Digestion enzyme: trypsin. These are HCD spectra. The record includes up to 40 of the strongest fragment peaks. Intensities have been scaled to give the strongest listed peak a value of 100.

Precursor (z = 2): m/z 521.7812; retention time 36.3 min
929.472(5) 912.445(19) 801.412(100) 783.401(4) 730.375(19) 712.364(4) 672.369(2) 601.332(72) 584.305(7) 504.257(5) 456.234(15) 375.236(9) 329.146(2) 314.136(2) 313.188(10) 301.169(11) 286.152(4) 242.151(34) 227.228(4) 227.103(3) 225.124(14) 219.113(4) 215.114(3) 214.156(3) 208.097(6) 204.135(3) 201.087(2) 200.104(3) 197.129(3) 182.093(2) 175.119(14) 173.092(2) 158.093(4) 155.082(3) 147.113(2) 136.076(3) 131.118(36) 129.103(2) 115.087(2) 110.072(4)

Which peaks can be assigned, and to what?
ion	m/z
y1	175.119
y3	375.236
y5	601.332
y5²⁺	301.169
y6	730.375
y7	801.412
y8	929.472
b2	242.151
b3	313.188
y1-NH3	158.093
y5-NH3	584.305
y6-H2O	712.364
y7-H2O	783.401
y8-NH3	912.445
y8-H2O²⁺	456.234
b2-NH3	225.124
a2	214.156
internal AE-CO	173.092
internal QA	200.104
internal AE	201.087
internal EP	227.103
internal PES	314.136
internal QAE	329.146

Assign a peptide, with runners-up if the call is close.
LQAEPESLR
Estimated confidence: 99%
Other candidates: none close

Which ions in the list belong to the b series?
b2 and b3.